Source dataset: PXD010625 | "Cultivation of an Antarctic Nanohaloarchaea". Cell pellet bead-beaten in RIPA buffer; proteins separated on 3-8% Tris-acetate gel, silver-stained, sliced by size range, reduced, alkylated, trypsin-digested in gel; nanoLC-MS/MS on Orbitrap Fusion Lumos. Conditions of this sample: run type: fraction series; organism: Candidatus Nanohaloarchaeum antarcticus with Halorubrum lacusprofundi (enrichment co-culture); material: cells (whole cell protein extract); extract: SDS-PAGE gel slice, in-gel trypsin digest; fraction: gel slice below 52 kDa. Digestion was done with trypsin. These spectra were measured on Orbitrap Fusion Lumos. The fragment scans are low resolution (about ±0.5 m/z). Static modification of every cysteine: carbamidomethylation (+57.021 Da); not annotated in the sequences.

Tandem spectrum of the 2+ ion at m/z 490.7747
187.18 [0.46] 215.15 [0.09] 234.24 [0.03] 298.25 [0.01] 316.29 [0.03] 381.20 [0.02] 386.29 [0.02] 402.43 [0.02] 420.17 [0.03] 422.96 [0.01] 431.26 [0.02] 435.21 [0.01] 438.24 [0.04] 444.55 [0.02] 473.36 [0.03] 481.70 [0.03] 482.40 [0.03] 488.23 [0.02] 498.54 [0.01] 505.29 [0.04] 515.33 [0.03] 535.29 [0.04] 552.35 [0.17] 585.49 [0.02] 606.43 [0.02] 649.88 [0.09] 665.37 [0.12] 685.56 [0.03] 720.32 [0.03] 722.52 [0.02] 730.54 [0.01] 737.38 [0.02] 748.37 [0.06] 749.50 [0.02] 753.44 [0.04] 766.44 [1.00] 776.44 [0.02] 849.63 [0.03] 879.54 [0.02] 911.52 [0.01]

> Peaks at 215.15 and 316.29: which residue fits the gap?
Difference 101.14, in line with threonine (T) (residue mass 101.05).

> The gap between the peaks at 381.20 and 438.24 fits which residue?
The gap equals 57.04 and corresponds to glycine (G), which has a residue mass of 57.02.

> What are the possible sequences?
TITINGFSK
Estimated probability: 99%

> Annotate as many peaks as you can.
y7 = 766.44, a2 = 187.18, y5 = 552.35, y6 = 665.37, b2 = 215.15, y7-H2O = 748.37, y4 = 438.24, y5-NH3 = 535.29, y4-H2O = 420.17, a5 = 515.33, b3 = 316.29, y2 = 234.24, precursor-H2O²⁺ = 481.70, y3 = 381.20, y8-H2O²⁺ = 431.26

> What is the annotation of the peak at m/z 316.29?
m/z 316.29 is identified as b3, representing the first 3 residues (TIT), charge 1+.

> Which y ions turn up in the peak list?
y2, y3, y4, y5, y6 and y7.

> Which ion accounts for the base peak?
That's y7 at m/z 766.44, in other words the last 7 residues (TINGFSK), charge 1+.